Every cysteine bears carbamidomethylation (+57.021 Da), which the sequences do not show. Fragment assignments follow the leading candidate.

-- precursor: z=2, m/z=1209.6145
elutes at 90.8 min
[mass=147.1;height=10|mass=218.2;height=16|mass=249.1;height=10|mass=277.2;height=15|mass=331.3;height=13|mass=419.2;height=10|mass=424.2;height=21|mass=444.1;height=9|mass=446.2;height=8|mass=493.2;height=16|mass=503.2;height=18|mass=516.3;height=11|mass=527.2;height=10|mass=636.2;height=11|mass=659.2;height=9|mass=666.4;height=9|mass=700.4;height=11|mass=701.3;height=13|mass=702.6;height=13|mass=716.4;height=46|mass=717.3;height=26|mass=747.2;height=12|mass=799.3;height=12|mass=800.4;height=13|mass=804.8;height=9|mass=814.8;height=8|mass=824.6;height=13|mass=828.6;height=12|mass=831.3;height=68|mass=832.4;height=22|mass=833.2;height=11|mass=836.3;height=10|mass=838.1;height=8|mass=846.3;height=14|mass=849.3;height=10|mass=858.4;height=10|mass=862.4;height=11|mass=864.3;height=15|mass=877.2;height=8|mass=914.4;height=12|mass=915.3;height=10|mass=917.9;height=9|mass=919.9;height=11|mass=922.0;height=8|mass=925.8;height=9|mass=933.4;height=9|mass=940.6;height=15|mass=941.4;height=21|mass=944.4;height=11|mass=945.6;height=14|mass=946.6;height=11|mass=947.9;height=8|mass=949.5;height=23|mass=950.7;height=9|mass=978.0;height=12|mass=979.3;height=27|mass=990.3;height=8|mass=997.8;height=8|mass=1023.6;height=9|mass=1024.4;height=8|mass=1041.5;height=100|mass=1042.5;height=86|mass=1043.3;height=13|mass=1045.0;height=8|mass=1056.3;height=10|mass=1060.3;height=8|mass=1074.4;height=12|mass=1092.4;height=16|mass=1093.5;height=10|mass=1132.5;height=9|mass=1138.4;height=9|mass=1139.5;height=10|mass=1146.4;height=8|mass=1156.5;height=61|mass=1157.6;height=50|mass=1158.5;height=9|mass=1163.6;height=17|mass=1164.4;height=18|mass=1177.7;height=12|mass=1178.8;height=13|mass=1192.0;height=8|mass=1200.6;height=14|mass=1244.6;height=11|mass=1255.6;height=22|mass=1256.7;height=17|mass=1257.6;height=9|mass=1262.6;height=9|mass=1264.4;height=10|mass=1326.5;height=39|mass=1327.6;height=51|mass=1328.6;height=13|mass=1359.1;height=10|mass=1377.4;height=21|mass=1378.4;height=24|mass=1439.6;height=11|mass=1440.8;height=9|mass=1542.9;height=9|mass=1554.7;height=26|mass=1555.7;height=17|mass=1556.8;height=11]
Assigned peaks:
ion	m/z
y1 +K	147.1
y2 +A	218.2
y4 +LI	444.1
y6 +TN	659.2
y7 +G	716.4
y8 +D	831.3
y9 +I	944.4
y10 +P	1041.5
y11 +D	1156.5
y12 +V	1255.6
y13 +A	1326.5
y14 +I	1439.6
y15 +D	1554.7
y18^2+ +PM(+15.99)V	949.5
y19^2+ +G	978.0
b9	864.3
b10 +D	979.3
b11 +I	1092.4
b13 +AV	1262.6
y11-NH3	1139.5
b5-H2O	446.2
b6-H2O	503.2
b8-H2O	747.2
b9-H2O	846.3
b11-H2O	1074.4
b13-H2O	1244.6
a6	493.2
a9	836.3
prec-H2O^2+	1200.6
y7 iso1	717.3
y8 iso1	832.4
b11 iso1	1093.5
y11 iso1	1157.6
y12 iso1	1256.7
y14 iso1	1440.8
y15 iso1	1555.7
Proposed peptide: VGSGYGPM(+15.99)VDIAVDPIDGTNLIAK
Confidence: 0.99
Formula: C106H172N26O36S; Precursor error: -0.2 ppm; Intensity explained: 49%; Bonds covered: 15 of 23; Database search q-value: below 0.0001; Source protein: Fructose-1,6-bisphosphatase (glpX, D6GTZ3); Position in protein: 72-95; Neutral mass: 2417.214 Da; Order not fixed by the main ion series: V1-Y5, P7-V9, T19-N20

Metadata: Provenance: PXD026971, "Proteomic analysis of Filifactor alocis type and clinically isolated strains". The sample was prepared from Filifactor alocis. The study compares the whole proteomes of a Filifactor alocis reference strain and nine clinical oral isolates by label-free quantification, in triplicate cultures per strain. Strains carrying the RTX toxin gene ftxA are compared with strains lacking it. Experimental condition: material: cells; medium: fastidious anaerobe agar; time: 3 days; extract: tryptic digest (PreOmics iST). Digestion was done with trypsin. Precursors were fragmented using HCD; instrument: Orbitrap Fusion. Fragment tolerance: 0.5 m/z.